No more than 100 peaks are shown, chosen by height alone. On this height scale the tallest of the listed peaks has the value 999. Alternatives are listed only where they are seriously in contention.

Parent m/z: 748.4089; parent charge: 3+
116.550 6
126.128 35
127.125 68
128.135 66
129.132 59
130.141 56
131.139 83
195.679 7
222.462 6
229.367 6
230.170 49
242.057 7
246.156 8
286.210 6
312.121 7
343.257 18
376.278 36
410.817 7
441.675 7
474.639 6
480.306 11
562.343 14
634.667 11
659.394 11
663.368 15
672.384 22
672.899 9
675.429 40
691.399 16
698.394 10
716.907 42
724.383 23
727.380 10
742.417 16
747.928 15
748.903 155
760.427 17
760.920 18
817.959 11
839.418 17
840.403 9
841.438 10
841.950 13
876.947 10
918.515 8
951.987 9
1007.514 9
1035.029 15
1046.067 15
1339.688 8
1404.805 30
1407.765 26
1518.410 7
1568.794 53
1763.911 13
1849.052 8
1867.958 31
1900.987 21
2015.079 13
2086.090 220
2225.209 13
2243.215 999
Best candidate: (tmt)-LHEDDK(tmt)EQDIADK(tmt)
Conf.: confident
Mods: a TMT 6/10/11-plex tag on the N-terminus, a TMT 6/10/11-plex tag on K6 and a TMT 6/10/11-plex tag on K13 | Calculated monoisotopic mass: 2242.2050 Da | Mass error: -0.0 ppm | Matched intensity: 70% | Bond coverage: 10 of 12 | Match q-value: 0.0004 | Source protein: Solute carrier family 12 member 2 (Slc12a2, P55012) | Protein positions: 1106-1118 | Species: Mus musculus | Measured neutral mass: 2242.205 Da | Order not fixed by the main ion series: E3-D4, K6-E7
Fragment matches:
376.28	y1
246.16	y2(2+)
562.34	y3
675.43	y4
918.52	y6
1404.81	y8
760.43	y9(2+)
1763.91	y11
1900.99	y12
343.26	b1
480.31	b2
724.38	b4
839.42	b5
663.37	b7(2+)
727.38	b8(2+)
1568.79	b9
841.44	b10(2+)
1867.96	b12
742.42	prec-H2O(3+)
2243.22	prec
230.17	intact tag
126.13	reporter
127.13	reporter
128.14	reporter
129.13	reporter
130.14	reporter
131.14	reporter

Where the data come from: Origin (species): Mus musculus. Experimental condition: material: brain myelin; mixed conditions: wild type and FA2H knockout at 6, 13 and 17 months. The proteins had been digested by trypsin. The instrument in this experiment was LTQ Orbitrap Velos. Note that fragments of known charge are reported as if singly charged.